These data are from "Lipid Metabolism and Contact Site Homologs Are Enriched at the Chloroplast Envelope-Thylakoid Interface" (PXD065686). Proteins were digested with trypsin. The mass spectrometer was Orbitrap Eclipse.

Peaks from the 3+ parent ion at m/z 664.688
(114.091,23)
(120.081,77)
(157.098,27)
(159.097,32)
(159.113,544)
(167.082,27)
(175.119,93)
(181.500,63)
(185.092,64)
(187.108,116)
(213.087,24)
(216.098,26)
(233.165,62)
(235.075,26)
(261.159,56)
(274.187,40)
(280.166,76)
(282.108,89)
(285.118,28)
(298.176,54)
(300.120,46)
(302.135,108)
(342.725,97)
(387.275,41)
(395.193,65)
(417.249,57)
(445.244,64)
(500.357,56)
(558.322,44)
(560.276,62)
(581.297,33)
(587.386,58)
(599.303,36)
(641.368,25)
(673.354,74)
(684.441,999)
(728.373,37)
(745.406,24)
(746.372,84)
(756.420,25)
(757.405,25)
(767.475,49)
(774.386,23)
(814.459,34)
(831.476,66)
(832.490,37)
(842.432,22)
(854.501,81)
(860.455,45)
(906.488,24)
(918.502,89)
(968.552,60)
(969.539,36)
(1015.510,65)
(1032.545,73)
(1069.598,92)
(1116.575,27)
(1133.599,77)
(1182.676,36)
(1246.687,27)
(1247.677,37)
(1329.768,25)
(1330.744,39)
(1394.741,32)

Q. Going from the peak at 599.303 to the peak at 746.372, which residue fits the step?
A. The spacing comes out at 147.069. That corresponds to phenylalanine (F), residue mass 147.068.

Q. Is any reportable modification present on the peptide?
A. Yes; oxidation on M12.

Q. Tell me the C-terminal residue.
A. It is arginine (R).

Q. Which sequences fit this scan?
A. SVDPSLFLTNSM(+15.99)PSLLVR
Conf.: 0.99

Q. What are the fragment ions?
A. [(120.081, "immonium F"), (157.098, "int. PS-CO"), (159.113, "a2+"), (167.082, "int. PS-H2O"), (175.119, "y1+"), (185.092, "int. PS"), (187.108, "b2+"), (213.087, "int. DP"), (216.098, "int. TN"), (233.165, "int. LF-CO"), (235.075, "int. SM(+15.99)"), (261.159, "int. LF"), (274.187, "y2+"), (280.166, "int. PSL-H2O"), (282.108, "int. DPS-H2O"), (298.176, "int. PSL"), (300.120, "int. DPS"), (302.135, "b3+"), (342.725, "y6++"), (387.275, "y3+"), (445.244, "int. PSLF"), (500.357, "y4+"), (581.297, "b6-H2O+"), (587.386, "y5+"), (599.303, "b6+"), (684.441, "y6+"), (745.406, "y13-NH3++"), (746.372, "b7+"), (767.475, "y7-CH4SO+"), (831.476, "y7+"), (918.502, "y8+"), (968.552, "y9-CH4SO+"), (1032.545, "y9+"), (1069.598, "y10-CH4SO+"), (1116.575, "y10-NH3+"), (1133.599, "y10+"), (1246.687, "y11+")]

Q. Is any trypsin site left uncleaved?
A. Zero missed sites.